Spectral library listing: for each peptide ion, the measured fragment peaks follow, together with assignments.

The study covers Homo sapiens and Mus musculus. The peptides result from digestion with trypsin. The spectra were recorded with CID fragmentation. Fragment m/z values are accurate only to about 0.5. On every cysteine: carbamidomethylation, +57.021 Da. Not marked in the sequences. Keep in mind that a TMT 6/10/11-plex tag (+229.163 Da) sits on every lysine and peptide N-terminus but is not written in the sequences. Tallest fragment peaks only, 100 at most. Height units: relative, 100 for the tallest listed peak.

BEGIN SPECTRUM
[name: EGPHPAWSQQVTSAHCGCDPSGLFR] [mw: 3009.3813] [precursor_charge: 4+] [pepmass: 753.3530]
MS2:
311.99 / 10
326.15 / 13 <b(4) 2+>
355.16 / 5
359.24 / 3 <b(1)>
371.29 / 4
395.71 / 7
409.94 / 27 <b(6) 2+>
416.13 / 5 <b(2)>
442.29 / 5
443.37 / 11
488.82 / 4
502.87 / 12 <b(7) 2+>
513.12 / 8 <b(3)>
527.19 / 7
537.45 / 5
563.29 / 5
587.36 / 3
598.24 / 14 <y(16) 3+>
605.95 / 3
610.38 / 4
611.01 / 4
615.08 / 8
622.21 / 11 <a(4)>
623.11 / 5
644.41 / 3
650.34 / 62 <b(4)>
651.25 / 21 <b(4) isotope>
652.39 / 3
653.71 / 8 <y(11) 2+>
658.84 / 9
668.87 / 9
674.30 / 7
675.16 / 13
676.29 / 76 <y(6)>
677.39 / 30 <y(6) isotope>
678.49 / 9
687.06 / 6
693.50 / 6
700.42 / 3
701.18 / 5
702.27 / 5
709.09 / 6
710.74 / 3
723.97 / 5
724.78 / 9
725.60 / 4
726.54 / 4
731.48 / 19
739.55 / 6
745.37 / 3
773.62 / 9
775.09 / 5
779.48 / 54 <b(19) 3+>
782.25 / 11
783.24 / 4
788.20 / 100
791.24 / 5 <y(7)>
800.44 / 6 <b(6)-H2O>
809.17 / 8
814.18 / 7
822.57 / 6
832.41 / 4 <y(15) 2+>
839.70 / 3
840.66 / 4
843.71 / 4
844.89 / 15 <b(14)-NH3 2+ or b(14)-H2O 2+>
854.11 / 8
875.26 / 4
883.07 / 6
887.58 / 8
888.87 / 6
890.03 / 4
891.39 / 5
896.68 / 5
897.89 / 4
898.88 / 4
909.39 / 13
922.00 / 5 <b(15) 2+>
923.17 / 3
952.03 / 8
960.49 / 7 <y(17) 2+>
961.24 / 6
971.36 / 5
1004.43 / 18 <b(7)>
1005.33 / 11 <b(7) isotope>
1008.35 / 4 <y(9)>
1009.46 / 8
1088.28 / 4
1089.40 / 7
1097.66 / 47
1099.15 / 4
1132.74 / 5
1133.52 / 6
1168.35 / 11 <y(10)>
1170.04 / 6
1172.79 / 5
1181.11 / 5 <y(21) 2+>
1181.89 / 12
1305.52 / 4 <y(11)>
1518.77 / 7
END SPECTRUM
Certainty: confident, 99%

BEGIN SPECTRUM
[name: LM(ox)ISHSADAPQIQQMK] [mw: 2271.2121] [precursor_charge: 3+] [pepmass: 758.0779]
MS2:
226.07 / 3
339.21 / 3
373.28 / 2
376.22 / 13 <y(1)>
377.21 / 1 <y(1) isotope>
400.00 / 1
400.72 / 1
414.47 / 3 <b(5) 2+>
448.71 / 2
457.72 / 3 <b(6) 2+>
458.55 / 2
467.21 / 2
484.19 / 1
484.90 / 3
493.36 / 3 <b(7) 2+>
507.39 / 22 <y(2)>
508.39 / 4 <y(2) isotope>
509.38 / 1
519.03 / 6
532.91 / 1
533.90 / 3
540.55 / 1
541.87 / 3 <b(8)-H2O 2+>
543.00 / 12
551.29 / 100
552.75 / 1
554.49 / 4
571.98 / 1
577.50 / 3
578.47 / 2
585.83 / 1
586.64 / 61 <b(9) 2+ or y(8) 2+>
595.41 / 1
603.40 / 2 <b(3)>
618.41 / 3 <y(3)-NH3>
626.56 / 3
635.28 / 32 <y(3)>
636.41 / 6 <y(3) isotope>
637.22 / 1
643.34 / 1
644.03 / 1
667.10 / 4
684.95 / 4
685.63 / 2
690.18 / 6
698.74 / 31 <b(11) 2+>
699.42 / 27
723.67 / 6 <y(11) 2+>
725.45 / 2
726.22 / 1
728.43 / 1
731.15 / 9
736.98 / 30
738.14 / 2
741.57 / 8
742.67 / 2
745.43 / 4 <y(4)-H2O>
746.36 / 17 <y(4)-NH3 or b(12)-H2O 2+>
747.34 / 5
763.35 / 10 <y(4)>
764.35 / 9
787.71 / 1
805.89 / 2
810.53 / 2
811.36 / 1
818.90 / 2
819.72 / 33 <b(13) 2+>
827.48 / 7 <b(5)>
828.58 / 1 <b(5) isotope>
842.18 / 1
851.67 / 2
852.55 / 1
874.83 / 2
875.51 / 2
876.64 / 15 <y(5)>
877.59 / 5 <y(5) isotope>
883.85 / 25 <b(14) 2+>
917.14 / 3
941.03 / 1
949.26 / 14 <b(15) 2+>
1004.39 / 2
1005.42 / 2
1059.54 / 1
1084.76 / 1
1100.57 / 7 <b(8)>
1101.64 / 26 <y(7)>
1102.56 / 14 <y(7) isotope>
1103.61 / 5
1107.43 / 2
1108.05 / 1
1108.74 / 2
1171.55 / 29 <b(9)>
1172.74 / 27
1287.73 / 2
1288.72 / 2
END SPECTRUM
Certainty: confident, 99%